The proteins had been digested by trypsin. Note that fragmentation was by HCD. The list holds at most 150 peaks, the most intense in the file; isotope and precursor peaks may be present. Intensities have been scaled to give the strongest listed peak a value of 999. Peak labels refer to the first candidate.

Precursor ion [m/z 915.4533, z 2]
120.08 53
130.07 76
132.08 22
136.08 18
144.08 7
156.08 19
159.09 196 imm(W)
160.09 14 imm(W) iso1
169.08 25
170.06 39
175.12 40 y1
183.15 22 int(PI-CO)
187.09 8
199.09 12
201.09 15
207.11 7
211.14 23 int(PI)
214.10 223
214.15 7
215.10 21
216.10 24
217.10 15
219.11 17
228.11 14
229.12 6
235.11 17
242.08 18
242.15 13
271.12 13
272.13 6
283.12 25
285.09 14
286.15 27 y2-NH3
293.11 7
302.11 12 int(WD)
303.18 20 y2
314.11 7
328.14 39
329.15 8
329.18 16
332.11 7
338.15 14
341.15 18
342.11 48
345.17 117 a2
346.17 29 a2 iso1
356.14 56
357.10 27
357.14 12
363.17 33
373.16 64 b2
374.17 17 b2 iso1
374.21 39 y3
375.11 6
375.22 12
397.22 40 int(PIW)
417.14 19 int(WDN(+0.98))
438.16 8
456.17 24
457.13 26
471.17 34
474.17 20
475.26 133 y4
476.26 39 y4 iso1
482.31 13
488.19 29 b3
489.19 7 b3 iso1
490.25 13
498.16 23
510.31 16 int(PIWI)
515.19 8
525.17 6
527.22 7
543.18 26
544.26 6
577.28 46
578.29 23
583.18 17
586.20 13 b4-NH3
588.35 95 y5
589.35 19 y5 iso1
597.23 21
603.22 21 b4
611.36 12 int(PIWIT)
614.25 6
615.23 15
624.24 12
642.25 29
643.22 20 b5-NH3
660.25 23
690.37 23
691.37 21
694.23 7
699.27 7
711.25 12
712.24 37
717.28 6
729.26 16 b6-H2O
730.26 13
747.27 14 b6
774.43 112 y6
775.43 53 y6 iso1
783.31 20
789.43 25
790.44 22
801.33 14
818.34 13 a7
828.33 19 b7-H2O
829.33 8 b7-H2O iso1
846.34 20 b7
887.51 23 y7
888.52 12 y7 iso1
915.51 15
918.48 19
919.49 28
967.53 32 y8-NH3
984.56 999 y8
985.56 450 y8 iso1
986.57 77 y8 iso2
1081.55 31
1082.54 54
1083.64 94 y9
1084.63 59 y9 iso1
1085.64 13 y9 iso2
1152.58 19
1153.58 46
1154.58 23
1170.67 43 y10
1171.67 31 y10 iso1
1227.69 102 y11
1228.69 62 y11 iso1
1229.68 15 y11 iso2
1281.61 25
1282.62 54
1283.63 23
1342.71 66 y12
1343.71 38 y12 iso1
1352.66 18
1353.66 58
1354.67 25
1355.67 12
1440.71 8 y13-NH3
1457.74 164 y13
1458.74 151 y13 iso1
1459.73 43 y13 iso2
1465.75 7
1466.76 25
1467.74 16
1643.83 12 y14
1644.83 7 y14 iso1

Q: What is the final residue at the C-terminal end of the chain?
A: Arginine, written R.

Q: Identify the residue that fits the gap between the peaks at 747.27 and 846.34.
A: The difference is 99.07, which corresponds to valine (V), residue mass 99.07.

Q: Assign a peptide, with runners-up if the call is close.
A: WWDN(+0.98)GSVPIWITAQR, probability 0.99

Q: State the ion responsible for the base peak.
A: Ion: y8. m/z: 984.56. Corresponds to the last 8 residues (PIWITAQR), charge 1+.